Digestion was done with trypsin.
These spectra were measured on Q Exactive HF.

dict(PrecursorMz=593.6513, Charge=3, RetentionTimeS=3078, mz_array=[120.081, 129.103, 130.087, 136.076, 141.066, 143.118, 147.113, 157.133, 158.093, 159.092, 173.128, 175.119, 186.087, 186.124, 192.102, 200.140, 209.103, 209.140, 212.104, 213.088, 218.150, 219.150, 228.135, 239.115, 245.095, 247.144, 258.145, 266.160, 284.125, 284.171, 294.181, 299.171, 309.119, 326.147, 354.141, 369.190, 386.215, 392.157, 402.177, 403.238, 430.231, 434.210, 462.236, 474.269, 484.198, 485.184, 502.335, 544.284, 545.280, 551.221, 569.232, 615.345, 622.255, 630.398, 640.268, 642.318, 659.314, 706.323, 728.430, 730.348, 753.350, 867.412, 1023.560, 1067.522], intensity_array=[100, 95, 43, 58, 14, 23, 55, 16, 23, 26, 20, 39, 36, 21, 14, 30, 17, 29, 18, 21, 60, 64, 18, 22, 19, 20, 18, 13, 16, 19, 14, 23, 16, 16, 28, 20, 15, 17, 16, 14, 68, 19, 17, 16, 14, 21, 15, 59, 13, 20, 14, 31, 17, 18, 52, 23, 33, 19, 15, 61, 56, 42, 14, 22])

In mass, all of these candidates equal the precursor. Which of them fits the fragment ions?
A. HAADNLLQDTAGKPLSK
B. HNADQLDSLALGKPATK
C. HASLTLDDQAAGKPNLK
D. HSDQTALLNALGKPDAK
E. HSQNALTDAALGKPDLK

(D)

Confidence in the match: 0.99
Ion assignments:
129.103: y_1-H2O
430.231: y_4
218.150: y_2
753.350: b_7
147.113: y_1
640.268: b_6
130.087: y_1-NH3
615.345: y_6
200.140: y_2-H2O
299.171: y_6-H2O++
551.221: b_5-H2O
622.255: b_6-H2O
284.125: internal PDA
728.430: y_7
569.232: b_5
Looks chimeric with: QGANMLVSIHADSAPNR [z=3] - y_1 175.119, b_2 186.087, y_3 386.215, y_5 544.284, y_6 659.314, y_7 730.348, y_8 867.412, y_10 1067.522